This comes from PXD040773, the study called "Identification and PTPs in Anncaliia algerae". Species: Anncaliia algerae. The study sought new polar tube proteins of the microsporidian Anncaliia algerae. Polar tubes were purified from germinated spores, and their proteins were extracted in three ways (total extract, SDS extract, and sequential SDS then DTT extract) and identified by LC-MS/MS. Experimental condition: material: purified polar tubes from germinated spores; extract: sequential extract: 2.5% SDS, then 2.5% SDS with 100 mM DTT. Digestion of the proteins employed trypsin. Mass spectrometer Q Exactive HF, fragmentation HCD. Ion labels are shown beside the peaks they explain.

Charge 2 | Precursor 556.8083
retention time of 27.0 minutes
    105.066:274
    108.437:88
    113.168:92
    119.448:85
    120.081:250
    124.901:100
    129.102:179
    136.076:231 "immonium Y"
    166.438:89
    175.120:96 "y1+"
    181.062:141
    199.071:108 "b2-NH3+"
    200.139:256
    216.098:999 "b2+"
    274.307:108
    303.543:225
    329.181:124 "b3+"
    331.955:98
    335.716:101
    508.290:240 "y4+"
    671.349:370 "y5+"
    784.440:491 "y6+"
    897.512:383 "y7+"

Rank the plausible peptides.
SQILYYLGR
Certainty: 99%

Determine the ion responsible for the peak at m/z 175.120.
That peak, m/z 175.120, is y1+: the last residue (R), charge 1+.